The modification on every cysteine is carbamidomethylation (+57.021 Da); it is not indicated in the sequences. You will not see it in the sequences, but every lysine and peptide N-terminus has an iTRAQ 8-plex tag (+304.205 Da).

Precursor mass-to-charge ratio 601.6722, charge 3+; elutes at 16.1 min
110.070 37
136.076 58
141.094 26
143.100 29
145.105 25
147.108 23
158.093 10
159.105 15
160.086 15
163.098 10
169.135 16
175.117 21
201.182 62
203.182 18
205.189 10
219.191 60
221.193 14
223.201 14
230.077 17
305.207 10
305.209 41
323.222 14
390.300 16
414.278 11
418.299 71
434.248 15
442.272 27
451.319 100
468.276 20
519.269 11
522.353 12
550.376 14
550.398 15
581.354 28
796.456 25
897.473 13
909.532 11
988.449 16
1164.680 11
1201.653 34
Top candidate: IYTGGIDNDVK
Confidence: 99%
Other possibilities: n/a
Elemental formula: C66[13C]14H131N19[15N]2O25
Mass error: -4.9 ppm
Cleavages seen: 6 of 10
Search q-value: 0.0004
Assigned peaks: 136.076 Imm-Y, 390.300 a1, 418.299 b1, 451.319 y1, 550.376 y2, 581.354 b2, 796.456 b5, 909.532 b6

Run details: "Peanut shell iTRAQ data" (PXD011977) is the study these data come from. In terms of species, the sample is from Arachis hypogaea. The sample: run type: fraction series; material: shell; extract: high-pH reversed-phase peptide fraction; itraq channels: mixed treatment conditions. The proteins underwent trypsin digestion. MS/MS acquired on TripleTOF 5600.